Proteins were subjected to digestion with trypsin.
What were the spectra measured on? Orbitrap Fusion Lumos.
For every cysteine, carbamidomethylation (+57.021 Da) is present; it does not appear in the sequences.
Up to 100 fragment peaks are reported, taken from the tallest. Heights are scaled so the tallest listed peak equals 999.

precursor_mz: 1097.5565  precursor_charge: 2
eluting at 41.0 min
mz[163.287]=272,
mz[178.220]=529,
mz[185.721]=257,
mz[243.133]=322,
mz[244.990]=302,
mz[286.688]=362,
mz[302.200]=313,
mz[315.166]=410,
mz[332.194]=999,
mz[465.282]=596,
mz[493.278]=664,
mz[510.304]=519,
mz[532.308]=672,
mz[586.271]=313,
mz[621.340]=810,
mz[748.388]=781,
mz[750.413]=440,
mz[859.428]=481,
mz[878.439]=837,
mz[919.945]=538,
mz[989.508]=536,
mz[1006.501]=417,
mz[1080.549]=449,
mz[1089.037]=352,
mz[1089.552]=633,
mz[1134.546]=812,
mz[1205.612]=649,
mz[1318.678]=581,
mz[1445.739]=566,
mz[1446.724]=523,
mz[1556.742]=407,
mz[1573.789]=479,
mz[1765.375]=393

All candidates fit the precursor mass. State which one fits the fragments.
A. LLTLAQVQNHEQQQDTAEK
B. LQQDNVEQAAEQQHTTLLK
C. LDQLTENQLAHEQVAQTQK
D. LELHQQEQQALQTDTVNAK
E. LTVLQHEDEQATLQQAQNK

Answer: D

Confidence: 99%
Matched peaks:
- y(3), 332.19
- y(5), 532.31
- y(7), 748.39
- y(9), 989.51
- y(13), 1445.74
- y(14), 1573.79
- y(16)++, 919.95
- b(2), 243.13
- b(4), 493.28
- b(5), 621.34
- b(7), 878.44
- b(8), 1006.50
- b(9), 1134.55
- b(10), 1205.61
- b(11), 1318.68
- b(12), 1446.72
- y(3)-NH3, 315.17
- y(8)-NH3, 859.43
- y(14)-NH3, 1556.74
- a(4), 465.28
- precursor-NH3++, 1089.04